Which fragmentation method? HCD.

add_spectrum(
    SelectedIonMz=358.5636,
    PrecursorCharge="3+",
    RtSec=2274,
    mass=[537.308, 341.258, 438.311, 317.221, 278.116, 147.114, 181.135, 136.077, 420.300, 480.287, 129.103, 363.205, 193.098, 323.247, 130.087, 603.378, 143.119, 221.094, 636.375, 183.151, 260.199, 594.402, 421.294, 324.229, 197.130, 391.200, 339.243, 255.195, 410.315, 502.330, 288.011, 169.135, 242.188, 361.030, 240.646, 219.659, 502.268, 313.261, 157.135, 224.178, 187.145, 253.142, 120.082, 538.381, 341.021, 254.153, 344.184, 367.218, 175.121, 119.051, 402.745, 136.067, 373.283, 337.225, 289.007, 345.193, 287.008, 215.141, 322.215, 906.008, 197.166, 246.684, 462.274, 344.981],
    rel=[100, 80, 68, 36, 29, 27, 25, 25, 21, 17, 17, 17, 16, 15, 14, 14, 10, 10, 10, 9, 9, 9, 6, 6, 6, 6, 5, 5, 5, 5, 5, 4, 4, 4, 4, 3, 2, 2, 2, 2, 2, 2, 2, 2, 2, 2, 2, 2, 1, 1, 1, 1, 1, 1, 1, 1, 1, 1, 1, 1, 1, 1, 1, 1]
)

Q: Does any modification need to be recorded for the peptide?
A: No reportable modification.

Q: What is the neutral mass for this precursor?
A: By the relation M = (m/z − 1.00728) × 3, M is 1072.669 Da.

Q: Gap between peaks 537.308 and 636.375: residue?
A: The difference is 99.067, which corresponds to valine (V), residue mass 99.068.

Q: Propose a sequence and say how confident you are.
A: KLVPVGYGIK
Confidence: confident, 99%
Could also be: none found

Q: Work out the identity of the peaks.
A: 147.11 [y1 +K], 260.20 [y2 +I], 317.22 [y3 +G], 480.29 [y4 +Y], 240.65 [y4²⁺], 537.31 [y5 +G], 636.38 [y6 +V], 367.22 [y7²⁺ +P], 242.19 [b2 +KL], 341.26 [b3 +V], 438.31 [b4 +P], 219.66 [b4²⁺], 594.40 [b6 +VG], 129.10 [y1-H2O], 130.09 [y1-NH3], 462.27 [y4-H2O], 224.18 [b2-H2O], 323.25 [b3-H2O], 324.23 [b3-NH3], 420.30 [b4-H2O], 313.26 [a3], 410.32 [a4], 169.14 [int. VP-CO], 193.10 [int. GY-CO], 197.13 [int. VP], 221.09 [int. GY], 254.15 [int. PVG], 278.12 [int. GYG], 391.20 [int. GYGI], 136.08 [imm. Y]